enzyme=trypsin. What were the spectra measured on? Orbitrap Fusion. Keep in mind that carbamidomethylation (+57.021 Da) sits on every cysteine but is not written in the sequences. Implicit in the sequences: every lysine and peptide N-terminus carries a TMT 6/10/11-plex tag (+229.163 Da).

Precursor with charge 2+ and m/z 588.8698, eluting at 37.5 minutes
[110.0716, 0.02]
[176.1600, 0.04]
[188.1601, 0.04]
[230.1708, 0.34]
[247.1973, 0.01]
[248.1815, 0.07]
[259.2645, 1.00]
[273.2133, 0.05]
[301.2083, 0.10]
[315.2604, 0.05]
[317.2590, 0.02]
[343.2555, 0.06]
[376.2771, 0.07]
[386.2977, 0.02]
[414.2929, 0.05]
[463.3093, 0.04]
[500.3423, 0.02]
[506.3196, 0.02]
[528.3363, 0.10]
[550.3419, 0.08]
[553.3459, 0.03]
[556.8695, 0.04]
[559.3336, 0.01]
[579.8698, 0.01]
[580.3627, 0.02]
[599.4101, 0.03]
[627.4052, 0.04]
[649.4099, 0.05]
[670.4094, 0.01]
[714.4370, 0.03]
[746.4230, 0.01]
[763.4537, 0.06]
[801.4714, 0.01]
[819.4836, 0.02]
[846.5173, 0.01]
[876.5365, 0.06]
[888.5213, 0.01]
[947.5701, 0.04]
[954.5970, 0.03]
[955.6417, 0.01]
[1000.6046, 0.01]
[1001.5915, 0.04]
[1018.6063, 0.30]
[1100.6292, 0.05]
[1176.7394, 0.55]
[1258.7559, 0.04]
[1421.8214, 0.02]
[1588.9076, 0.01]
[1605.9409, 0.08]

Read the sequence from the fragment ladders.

Precursor: m/z 588.8698; charge: 2+; neutral mass: 1175.725 Da.

y series, read from the C-terminus, starting from water plus a proton (19.018):
y1 376.2771: +357.2593 = K(+229.16)
y2 463.3093: +87.0322 = S
y3 550.3419: +87.0326 = S
y4 649.4099: +99.0680 = V
y5 763.4537: +114.0438 = N
y6 876.5365: +113.0828 = L/I
Gap between the last y ion and the whole peptide (MH+): 300.20 = A with the terminal +229.16

Reading from the N-terminal end, the b series starts at a proton (1.007):
b1 301.2083: +300.2010 = A with the terminal +229.16
b2 414.2929: +113.0846 = L/I
b3 528.3363: +114.0434 = N
b4 627.4052: +99.0689 = V
b5 714.4370: +87.0318 = S
b6 801.4714: +87.0344 = S
(MH+ - H2O) less the final b ion: 357.25 = K(+229.16)

ALNVSSK is the matched peptide, and its calculated mass is 1175.728 Da. Note that the steps do not separate L from I.

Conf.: 99%
Annotated peaks: cleaved tag = 230.1708 | a1 = 273.2133 | b1 = 301.2083 | y1 = 376.2771 | a2 = 386.2977 | b2 = 414.2929 | y2 = 463.3093 | a3 = 500.3423 | b3 = 528.3363 | y3 = 550.3419 | precursor-H2O²⁺ = 579.8698 | precursor-NH3²⁺ = 580.3627 | a4 = 599.4101 | b4 = 627.4052 | y4 = 649.4099 | b5 = 714.4370 | y5-NH3 = 746.4230 | y5 = 763.4537 | b6 = 801.4714 | y6 = 876.5365 | precursor = 1176.7394